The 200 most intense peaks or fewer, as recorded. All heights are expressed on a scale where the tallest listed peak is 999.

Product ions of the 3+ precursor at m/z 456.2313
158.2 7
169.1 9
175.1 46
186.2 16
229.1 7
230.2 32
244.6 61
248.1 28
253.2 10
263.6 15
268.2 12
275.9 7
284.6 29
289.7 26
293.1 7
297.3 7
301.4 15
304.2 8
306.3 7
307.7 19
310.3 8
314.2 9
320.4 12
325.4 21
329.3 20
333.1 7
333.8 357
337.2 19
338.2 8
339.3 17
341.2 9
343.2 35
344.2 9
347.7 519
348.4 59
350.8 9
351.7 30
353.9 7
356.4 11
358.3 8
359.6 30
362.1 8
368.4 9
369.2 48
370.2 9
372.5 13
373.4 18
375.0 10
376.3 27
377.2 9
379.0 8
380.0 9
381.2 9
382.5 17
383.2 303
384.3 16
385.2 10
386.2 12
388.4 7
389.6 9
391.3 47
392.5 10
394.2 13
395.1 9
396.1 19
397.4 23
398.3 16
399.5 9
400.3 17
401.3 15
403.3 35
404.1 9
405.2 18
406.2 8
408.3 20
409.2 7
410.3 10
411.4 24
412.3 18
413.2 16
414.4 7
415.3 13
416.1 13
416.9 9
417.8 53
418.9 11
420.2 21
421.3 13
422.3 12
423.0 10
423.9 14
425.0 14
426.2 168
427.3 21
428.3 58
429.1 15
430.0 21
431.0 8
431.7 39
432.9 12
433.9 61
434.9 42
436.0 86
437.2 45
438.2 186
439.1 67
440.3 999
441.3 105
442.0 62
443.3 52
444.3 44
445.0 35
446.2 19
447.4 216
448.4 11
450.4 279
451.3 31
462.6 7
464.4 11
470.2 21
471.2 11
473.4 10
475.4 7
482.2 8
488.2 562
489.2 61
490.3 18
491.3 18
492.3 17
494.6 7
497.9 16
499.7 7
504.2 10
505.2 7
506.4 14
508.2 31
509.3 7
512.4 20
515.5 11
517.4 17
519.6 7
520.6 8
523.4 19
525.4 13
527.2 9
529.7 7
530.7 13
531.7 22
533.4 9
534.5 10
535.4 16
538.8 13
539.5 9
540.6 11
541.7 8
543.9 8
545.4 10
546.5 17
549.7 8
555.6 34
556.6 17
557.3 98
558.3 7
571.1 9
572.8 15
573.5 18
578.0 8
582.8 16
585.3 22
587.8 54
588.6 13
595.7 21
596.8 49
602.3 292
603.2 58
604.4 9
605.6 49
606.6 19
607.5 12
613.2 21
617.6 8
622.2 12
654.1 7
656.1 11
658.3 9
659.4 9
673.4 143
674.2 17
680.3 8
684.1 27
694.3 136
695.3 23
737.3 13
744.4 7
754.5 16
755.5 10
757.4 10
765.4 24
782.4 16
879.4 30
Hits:
1. (tmt)-VC(nem)HANPSER, almost certain
Molecular formula: C54[13C]4H92N17[15N]O18S
Cleavages seen: 5 of 8
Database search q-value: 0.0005
Protein's organism: Mus musculus
Observed mass: 1365.672 Da
Order taken from the database: V1-C2, P6-E8
Annotated peaks: 175.1 y1; 244.6 y4(2+); 347.7 b3(2+); 383.2 b4(2+); 440.3 b5(2+); 450.4 p-H2O(3+); 488.2 y4; 489.2 y4 iso1; 557.3 b2; 558.3 b2 iso1; 596.8 b8(2+); 602.3 y5; 603.2 y5 iso1; 673.4 y6; 674.2 y6 iso1; 694.3 b3; 695.3 b3 iso1; 765.4 b4; 879.4 b5

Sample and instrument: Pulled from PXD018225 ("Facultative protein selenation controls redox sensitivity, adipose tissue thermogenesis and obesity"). The biological source of the sample is Mus musculus. Digestion enzyme: trypsin. Fragmentation: CID; instrument: LTQ Orbitrap Velos. Fragment m/z values are accurate only to about 0.5.